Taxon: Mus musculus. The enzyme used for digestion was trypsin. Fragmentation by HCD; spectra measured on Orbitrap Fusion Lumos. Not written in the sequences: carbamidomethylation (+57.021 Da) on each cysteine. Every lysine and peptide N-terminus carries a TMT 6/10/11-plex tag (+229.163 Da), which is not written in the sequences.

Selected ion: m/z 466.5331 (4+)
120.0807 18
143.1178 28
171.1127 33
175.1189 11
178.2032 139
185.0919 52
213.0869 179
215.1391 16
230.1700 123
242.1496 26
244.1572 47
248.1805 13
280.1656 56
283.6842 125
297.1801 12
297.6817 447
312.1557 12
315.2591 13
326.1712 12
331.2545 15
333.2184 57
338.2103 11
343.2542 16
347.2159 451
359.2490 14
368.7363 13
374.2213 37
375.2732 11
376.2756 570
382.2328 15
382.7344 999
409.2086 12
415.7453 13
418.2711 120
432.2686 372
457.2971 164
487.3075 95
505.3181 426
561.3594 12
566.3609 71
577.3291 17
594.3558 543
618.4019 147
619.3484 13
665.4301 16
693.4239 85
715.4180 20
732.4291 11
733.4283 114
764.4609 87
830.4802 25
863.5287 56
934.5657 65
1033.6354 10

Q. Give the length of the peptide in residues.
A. Length: 13 residues.

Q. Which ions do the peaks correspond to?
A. 143.1178: int. VA-CO | 171.1127: int. VA | 185.0919: int. PD-CO | 213.0869: int. PD | 230.1700: whole tag | 242.1496: int. AVA | 244.1572: y2-H2O^2 | 297.6817: b3^2 | 312.1557: int. VPD | 315.2591: a1 | 326.1712: int. PDL | 338.2103: b4-H2O^2 | 343.2542: b1 | 347.2159: b4^2 | 359.2490: y1-NH3 | 374.2213: b5-NH3^2 | 376.2756: y1 | 382.7344: b5^2 | 415.7453: y5^2 | 432.2686: b6^2 | 457.2971: b2 | 487.3075: y2-H2O | 505.3181: y2 | 566.3609: a3 | 577.3291: b3-NH3 | 594.3558: b3 | 618.4019: y3 | 665.4301: a4 | 693.4239: b4 | 715.4180: y4-H2O | 733.4283: y4 | 764.4609: b5 | 830.4802: y5 | 863.5287: b6 | 934.5657: b7 | 1033.6354: b8

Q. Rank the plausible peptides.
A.
#1 LNHVAVAVPDLEK - 99%

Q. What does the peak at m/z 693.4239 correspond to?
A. The ion at m/z 693.4239 is b4, corresponding to the first 4 residues (LNHV), charge 1+.